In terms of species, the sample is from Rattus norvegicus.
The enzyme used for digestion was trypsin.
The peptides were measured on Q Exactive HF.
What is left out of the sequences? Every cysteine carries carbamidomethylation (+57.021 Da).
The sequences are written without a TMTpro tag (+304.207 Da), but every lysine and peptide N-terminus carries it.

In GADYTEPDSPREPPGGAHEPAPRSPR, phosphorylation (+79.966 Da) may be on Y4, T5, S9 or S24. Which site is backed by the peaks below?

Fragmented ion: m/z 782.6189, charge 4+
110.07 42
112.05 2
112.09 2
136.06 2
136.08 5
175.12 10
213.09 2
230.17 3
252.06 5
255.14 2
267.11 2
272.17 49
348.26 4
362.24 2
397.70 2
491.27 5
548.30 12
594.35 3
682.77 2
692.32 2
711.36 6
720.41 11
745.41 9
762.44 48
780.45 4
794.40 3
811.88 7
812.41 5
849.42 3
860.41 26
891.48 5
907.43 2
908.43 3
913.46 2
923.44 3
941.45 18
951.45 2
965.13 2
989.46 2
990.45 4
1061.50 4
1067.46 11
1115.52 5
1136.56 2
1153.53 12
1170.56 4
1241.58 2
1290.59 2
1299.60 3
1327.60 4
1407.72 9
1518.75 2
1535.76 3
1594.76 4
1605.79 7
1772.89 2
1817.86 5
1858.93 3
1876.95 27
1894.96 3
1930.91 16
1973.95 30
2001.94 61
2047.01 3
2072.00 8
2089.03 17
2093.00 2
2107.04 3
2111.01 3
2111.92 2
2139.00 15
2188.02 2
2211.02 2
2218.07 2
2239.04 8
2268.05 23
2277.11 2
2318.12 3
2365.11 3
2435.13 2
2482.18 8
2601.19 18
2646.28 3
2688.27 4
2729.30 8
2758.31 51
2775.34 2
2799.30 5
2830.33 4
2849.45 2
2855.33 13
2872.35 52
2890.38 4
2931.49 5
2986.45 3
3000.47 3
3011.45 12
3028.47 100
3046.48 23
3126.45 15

Result: site S24, GADYTEPDSPREPPGGAHEPAPRS[+79.9663]PR. S24, not S9, is consistent with y7+ at 860.41, b17+ at 2001.94 and b19+ at 2268.05. Supporting ion data: y7+ at 860.41, b17+ at 2001.94 and b19+ at 2268.05. Fit: S24, not T5. With the modification on S24 there is a fit to y7+ at 860.41, b17+ at 2001.94 and b19+ at 2268.05; with it on Y4 there is not.

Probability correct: 99%
Fragment ions: 110.07 [imm H]; 112.09 [imm R-NH3]; 136.08 [imm Y]; 175.12 [y1+]; 213.09 [internal PD]; 255.14 [y2-NH3+]; 267.11 [internal HE]; 272.17 [y2+]; 362.24 [b1+]; 548.30 [b3+]; 594.35 [y5-H3PO4+]; 692.32 [y5+]; 711.36 [b4+]; 762.44 [y7-H3PO4+]; 794.40 [b5-H2O+]; 811.88 [b12++]; 812.41 [b5+]; 860.41 [y7+]; 891.48 [y8-H3PO4+]; 913.46 [a6+]; 923.44 [b6-H2O+]; 941.45 [b6+]; 989.46 [y8+]; 1061.50 [b18-NH3++]; 1153.53 [b8+]; 1241.58 [y23-H3PO4++]; 1290.59 [y23++]; 1407.72 [y14-H3PO4+]; 1876.95 [y18-H3PO4+]; 1930.91 [b16+]; 1973.95 [a17+]; 2001.94 [b17+]; 2089.03 [y20-H3PO4+]; 2111.01 [a18+]; 2139.00 [b18+]; 2218.07 [y21-H3PO4+]; 2268.05 [b19+]; 2365.11 [b20+]; 2482.18 [y23-H3PO4+]; 2758.31 [b24-H3PO4+]